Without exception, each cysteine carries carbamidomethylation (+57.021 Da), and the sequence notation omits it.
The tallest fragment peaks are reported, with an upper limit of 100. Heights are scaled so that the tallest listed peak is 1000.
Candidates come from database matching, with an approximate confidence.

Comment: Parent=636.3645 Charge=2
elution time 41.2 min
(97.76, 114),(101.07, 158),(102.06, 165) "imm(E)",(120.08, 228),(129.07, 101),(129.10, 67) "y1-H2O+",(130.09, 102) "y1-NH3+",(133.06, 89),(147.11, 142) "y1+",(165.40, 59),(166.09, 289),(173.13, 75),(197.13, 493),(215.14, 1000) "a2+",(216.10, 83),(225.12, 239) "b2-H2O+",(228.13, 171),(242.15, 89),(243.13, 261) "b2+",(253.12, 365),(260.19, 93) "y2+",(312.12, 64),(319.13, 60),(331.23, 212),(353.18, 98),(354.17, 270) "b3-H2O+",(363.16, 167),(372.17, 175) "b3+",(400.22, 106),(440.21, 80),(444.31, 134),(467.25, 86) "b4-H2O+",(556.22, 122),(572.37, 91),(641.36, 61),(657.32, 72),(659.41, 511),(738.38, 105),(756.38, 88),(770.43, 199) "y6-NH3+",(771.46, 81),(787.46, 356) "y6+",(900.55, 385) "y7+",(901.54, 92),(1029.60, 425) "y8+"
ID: IEEIEREIIK
Confidence: 95%
Also possible: none found
Calculated monoisotopic mass: 1270.7133 Da | Precursor mass error: +0.9 ppm | Matched intensity: 47% | Bond coverage: 5 of 9 | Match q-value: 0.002 | Observed mass: 1270.714 Da | Order not fixed by the main ion series: I1-E2, E5-I8

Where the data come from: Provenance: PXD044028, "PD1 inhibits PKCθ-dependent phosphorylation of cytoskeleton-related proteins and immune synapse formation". The sample under study is from Homo sapiens. Sample conditions: material: primary CD4 T cells; extract: anti-PKCθ immunoprecipitation. Cleaved with trypsin.